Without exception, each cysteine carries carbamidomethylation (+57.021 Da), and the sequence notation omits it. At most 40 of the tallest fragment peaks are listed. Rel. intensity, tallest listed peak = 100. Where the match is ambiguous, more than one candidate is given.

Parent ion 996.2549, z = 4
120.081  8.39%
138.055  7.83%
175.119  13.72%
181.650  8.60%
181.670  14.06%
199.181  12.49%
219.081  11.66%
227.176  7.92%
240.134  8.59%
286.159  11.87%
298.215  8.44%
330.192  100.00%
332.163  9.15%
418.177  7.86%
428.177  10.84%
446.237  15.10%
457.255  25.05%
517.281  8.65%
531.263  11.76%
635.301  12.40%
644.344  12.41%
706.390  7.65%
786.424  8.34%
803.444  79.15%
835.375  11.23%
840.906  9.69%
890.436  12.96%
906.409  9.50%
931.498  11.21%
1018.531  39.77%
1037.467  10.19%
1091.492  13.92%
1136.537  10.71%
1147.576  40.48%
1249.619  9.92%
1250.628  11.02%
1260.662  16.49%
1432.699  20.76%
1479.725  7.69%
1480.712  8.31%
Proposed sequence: ILAM[+15.9949]AQPDADGNRPDVVITEIGGTVGDIESQPFLEAAR (confidence 90%)
Chemical formula: C171H277N47O60S
Precursor error: +2.9 ppm
Share of listed intensity explained: 52%
Measured neutral mass: 3980.990 Da
Order not shown by the fragments: M4-Q6, P7-V16, I18-V25, G26-D27, F33-L34, E35-A37
Ion assignments: y7+ at 803.44; y10+ at 1147.58; y9+ at 1018.53; y13+ at 1432.70; y11+ at 1260.66; y4+ at 446.24; y1+ at 175.12; b17++ at 890.44; a2+ at 199.18; b6+ at 644.34; int AM[+15.9949] at 219.08; y8+ at 931.50; b16++ at 840.91; int LAM[+15.9949] at 332.16; b3+ at 298.22; imm F at 120.08; b2+ at 227.18; int AM[+15.9949]AQ at 418.18; y6+ at 706.39

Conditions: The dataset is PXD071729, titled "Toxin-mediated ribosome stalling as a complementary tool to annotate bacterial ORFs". Sample origin: Mycobacterium tuberculosis H37Rv. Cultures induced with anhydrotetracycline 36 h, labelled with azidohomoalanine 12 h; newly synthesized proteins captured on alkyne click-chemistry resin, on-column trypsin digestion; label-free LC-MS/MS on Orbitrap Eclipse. The digesting enzyme was trypsin. Tandem mass spectra were obtained on Orbitrap Eclipse.